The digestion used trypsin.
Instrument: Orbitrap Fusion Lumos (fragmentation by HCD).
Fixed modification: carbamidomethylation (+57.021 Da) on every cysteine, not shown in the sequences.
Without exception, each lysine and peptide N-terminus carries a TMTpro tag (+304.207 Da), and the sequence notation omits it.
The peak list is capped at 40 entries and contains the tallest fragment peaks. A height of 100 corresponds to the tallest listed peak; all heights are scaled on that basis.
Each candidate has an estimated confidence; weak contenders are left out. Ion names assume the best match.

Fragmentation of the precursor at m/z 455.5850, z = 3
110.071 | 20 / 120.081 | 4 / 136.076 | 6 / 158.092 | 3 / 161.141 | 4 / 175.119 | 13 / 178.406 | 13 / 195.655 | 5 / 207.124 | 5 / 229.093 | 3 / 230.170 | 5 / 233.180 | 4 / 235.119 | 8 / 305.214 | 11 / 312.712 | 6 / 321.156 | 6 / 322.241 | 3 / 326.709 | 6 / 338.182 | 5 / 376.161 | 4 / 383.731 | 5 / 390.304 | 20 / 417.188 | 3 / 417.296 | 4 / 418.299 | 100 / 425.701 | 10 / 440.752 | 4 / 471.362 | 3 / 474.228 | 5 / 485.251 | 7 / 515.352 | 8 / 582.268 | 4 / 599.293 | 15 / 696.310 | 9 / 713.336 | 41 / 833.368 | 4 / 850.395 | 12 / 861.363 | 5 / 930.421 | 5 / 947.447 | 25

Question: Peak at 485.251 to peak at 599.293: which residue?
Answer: The residue matching the gap of 114.042 is asparagine (N), residue mass 114.043.

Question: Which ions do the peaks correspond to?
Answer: y1 +R 175.12, y2 +Y 338.18, y3 +F 485.25, y4 +N 599.29, y5 +N 713.34, y6 +H 850.40, y6²⁺ 425.70, y7 +P 947.45, y7²⁺ 474.23, b1 +I 418.30, b2 +P 515.35, b3²⁺ +H 326.71, b4²⁺ +N 383.73, b5²⁺ +N 440.75, y1-NH3 158.09, y2-NH3 321.16, y4-NH3 582.27, y5-NH3 696.31, y6-NH3 833.37, y6-NH3²⁺ 417.19, y7-NH3 930.42, a1 390.30, PH-CO internal 207.12, NN internal 229.09, PH internal 235.12, NNF internal 376.16, imm. H 110.07, imm. F 120.08, imm. Y 136.08, intact tag 305.21

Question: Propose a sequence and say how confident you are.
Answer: IPHNNFYR (high, 99%)

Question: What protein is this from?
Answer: Monoacylglycerol lipase ABHD6 (ABHD6, Q9BV23), residues 237 to 244.